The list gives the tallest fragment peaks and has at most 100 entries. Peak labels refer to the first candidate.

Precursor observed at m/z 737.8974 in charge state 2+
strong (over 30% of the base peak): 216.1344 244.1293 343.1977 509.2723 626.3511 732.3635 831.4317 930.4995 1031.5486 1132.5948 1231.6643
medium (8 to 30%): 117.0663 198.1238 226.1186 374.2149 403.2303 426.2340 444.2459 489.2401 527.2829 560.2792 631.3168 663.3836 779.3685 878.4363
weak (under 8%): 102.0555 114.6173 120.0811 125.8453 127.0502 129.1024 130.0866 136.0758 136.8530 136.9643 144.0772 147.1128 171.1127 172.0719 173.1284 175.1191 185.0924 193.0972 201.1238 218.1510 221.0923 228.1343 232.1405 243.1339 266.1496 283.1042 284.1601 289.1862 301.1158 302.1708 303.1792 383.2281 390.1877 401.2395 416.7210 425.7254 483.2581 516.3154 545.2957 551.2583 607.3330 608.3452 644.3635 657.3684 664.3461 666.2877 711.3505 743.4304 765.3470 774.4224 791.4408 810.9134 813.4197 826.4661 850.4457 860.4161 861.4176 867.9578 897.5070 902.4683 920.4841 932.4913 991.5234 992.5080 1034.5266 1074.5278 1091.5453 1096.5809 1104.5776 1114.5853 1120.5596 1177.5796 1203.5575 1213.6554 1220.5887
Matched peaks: y(1) at 175.1191; y(2) at 232.1405; y(3) at 303.1792; y(4) at 374.2149; y(5) at 489.2401; y(6) at 560.2792; y(7) at 631.3168; y(8) at 732.3635; y(9) at 831.4317; y(10) at 930.4995; y(11) at 1031.5486; y(12) at 1132.5948; y(13) at 1231.6643; b(2) at 244.1293; b(3) at 343.1977; b(4) at 444.2459; b(5) at 545.2957; b(6) at 644.3635; b(7) at 743.4304; y(9)-H2O at 813.4197; y(12)-H2O at 1114.5853; y(13)-H2O at 1213.6554; y(13)-H2O++ at 607.3330; b(2)-H2O at 226.1186; b(4)-H2O at 426.2340; b(5)-H2O at 527.2829; b(6)-H2O at 626.3511; b(8)-H2O at 826.4661; b(9)-H2O at 897.5070; a(1) at 117.0663; a(2) at 216.1344; VT-CO internal at 173.1284; VT internal at 201.1238; VTT-H2O internal at 284.1601; VTT internal at 302.1708; VVTT internal at 401.2395
Plausible peptides:
  [Carbamidomethyl]-SVVTTVVTAADAAGR | likely

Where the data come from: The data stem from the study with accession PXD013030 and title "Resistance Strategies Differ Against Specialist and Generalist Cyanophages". The sample: organism: Synechococcus; treatment: cyanophage infection. Proteolysis: trypsin. Run on Q Exactive, fragmented with HCD.